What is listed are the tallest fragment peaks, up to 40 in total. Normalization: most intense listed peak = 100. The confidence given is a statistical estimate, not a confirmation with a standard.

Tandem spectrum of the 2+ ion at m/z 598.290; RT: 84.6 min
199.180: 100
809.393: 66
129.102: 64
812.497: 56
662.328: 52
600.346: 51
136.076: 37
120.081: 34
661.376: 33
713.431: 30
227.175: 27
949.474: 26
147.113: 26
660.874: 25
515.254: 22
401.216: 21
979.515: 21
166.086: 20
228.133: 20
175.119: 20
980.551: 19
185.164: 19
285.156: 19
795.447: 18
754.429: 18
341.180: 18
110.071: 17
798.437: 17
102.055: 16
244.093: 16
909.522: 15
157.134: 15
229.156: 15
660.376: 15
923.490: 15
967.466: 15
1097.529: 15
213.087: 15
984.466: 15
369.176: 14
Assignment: ESGLFFNPER (99%)
Modifications: none
Formula: C54H78N14O17
Calculated monoisotopic mass: 1194.5669 Da
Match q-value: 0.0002
Observed mass: 1194.565 Da
Explained peaks: a1 = 102.06, imm F = 120.08, y1 = 175.12, b4-18 = 369.18, y3 = 401.22, y4 = 515.25, y5 = 662.33, y6 = 809.39, y8 = 979.52
Probable second peptide in the scan: LNGVVLPTGGIR/2 at m/z 598.36, with b2 = 228.13, b3 = 285.16, y6 = 600.35, y7 = 713.43, y8 = 812.50

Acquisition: Protein digestion was performed with trypsin. The fragmentation method was HCD, and the measurements were made on Orbitrap Exploris 480.